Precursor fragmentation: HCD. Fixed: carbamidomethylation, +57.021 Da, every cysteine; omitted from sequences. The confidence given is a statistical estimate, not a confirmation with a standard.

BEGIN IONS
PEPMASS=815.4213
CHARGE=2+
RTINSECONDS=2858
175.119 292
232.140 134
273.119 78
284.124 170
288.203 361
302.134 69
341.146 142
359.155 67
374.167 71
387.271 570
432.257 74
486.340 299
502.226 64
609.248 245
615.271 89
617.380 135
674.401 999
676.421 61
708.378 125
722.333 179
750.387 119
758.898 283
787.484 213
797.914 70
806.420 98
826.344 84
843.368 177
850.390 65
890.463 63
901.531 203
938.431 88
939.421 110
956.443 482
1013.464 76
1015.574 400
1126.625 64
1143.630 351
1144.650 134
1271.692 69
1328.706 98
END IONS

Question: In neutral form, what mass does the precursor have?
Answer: Taking the proton mass 1.00728 off the m/z and then multiplying by 2 gives 1628.828 Da.

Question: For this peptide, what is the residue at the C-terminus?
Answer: It is arginine (R).

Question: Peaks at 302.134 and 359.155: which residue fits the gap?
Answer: Measured gap 57.021 versus residue mass 57.021: a match to glycine (G).

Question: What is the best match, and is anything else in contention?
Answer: [Acetyl]-ATSGQQNNIGMVVIR, probability 99%

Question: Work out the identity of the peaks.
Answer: 175.12 -> y1, 273.12 -> internal SGQ, 284.12 -> b3-H2O, 288.20 -> y2, 302.13 -> b3, 341.15 -> b4-H2O, 359.16 -> b4, 374.17 -> internal TSGQ, 387.27 -> y3, 486.34 -> y4, 615.27 -> b6, 617.38 -> y5, 674.40 -> y6, 708.38 -> y13^2+, 750.39 -> y14-NH3^2+, 758.90 -> y14^2+, 787.48 -> y7, 806.42 -> p-H2O^2+, 901.53 -> y8, 938.43 -> b9-H2O, 939.42 -> b9-NH3, 956.44 -> b9, 1013.46 -> b10, 1015.57 -> y9, 1143.63 -> y10, 1271.69 -> y11, 1328.71 -> y12

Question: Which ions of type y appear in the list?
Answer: y1, y2, y3, y4, y5, y6, y7, y8, y9, y10, y11, y12, y13 and y14.

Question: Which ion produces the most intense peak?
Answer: mz=674.401; ion=y6; description=the last 6 residues (GMVVIR), charge 1+